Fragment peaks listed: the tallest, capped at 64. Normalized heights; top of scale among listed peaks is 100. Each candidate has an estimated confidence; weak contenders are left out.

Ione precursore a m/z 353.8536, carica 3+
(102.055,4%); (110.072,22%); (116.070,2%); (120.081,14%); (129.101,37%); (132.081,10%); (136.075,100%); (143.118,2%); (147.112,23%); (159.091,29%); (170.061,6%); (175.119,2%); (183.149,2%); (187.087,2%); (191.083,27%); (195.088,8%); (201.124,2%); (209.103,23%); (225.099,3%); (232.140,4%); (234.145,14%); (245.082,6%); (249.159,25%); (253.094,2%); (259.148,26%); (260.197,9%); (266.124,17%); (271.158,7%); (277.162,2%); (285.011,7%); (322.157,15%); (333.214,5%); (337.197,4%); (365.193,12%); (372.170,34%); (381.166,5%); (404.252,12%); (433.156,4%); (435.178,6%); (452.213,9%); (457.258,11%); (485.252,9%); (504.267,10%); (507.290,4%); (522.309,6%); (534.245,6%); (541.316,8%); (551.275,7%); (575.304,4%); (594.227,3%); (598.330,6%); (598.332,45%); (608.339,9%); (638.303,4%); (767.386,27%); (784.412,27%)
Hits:
1) AHYLADELK [98%]
Modified residues: none; Theoretical neutral mass: 1058.5397 Da; Matched intensity: 34%; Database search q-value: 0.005; Measured neutral mass: 1058.539 Da
Fragment matches:
102.06 → imm E
110.07 → imm H
136.08 → imm Y
147.11 → y(1)
209.10 → b(2)
260.20 → y(2)
372.17 → b(3)
457.26 → a(4)
485.25 → b(4)
504.27 → y(4)
575.30 → y(5)

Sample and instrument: The peptides come from proteins digested with trypsin.